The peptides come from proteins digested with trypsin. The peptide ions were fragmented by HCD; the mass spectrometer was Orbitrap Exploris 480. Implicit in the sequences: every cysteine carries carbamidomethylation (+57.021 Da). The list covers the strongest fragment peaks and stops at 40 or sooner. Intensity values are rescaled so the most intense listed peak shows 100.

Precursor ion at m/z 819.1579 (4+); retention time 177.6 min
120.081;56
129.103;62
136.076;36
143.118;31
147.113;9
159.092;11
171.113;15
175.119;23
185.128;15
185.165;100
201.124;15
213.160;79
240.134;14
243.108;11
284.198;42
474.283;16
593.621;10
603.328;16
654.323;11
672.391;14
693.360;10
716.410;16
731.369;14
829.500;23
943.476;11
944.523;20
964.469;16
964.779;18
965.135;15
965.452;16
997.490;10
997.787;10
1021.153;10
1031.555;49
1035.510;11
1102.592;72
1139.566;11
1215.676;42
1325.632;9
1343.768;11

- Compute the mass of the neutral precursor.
  The expression (m/z − 1.00728) × 4 evaluates to 3272.602 Da.

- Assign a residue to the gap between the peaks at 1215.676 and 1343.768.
  For a gap of 128.092, the match is lysine (K), with residue mass 128.095.

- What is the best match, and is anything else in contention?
  #1 VLAVNQENEHLM(+15.99)EDYEKLASDLLEWIR, near certain

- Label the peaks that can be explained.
  136.076 is imm(Y) | 143.118 is int(AV-CO) | 159.092 is imm(W) | 171.113 is int(AV) | 175.119 is y(1) | 185.128 is int(LA) | 185.165 is a(2) | 213.160 is b(2) | 243.108 is int(NQ) | 284.198 is b(3) | 474.283 is y(3) | 603.328 is y(4) | 672.391 is y(11) 2+ | 716.410 is y(5) | 829.500 is y(6) | 944.523 is y(7) | 997.490 is b(9) | 1021.153 is y(25) 3+ | 1031.555 is y(8) | 1102.592 is y(9) | 1215.676 is y(10) | 1343.768 is y(11)

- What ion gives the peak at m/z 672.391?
  The ion observed at m/z 672.391 is y(11) 2+. It represents the last 11 residues (KLASDLLEWIR), charge 2+.

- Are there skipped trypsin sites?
  Cleavage did not occur after K17; the total is 1.

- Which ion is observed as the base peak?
  The peak at m/z 185.165 is a(2): the first 2 residues (VL), charge 1+, minus CO.

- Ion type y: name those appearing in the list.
  y1, y3, y4, y5, y6, y7, y8, y9, y10, y11 and y25.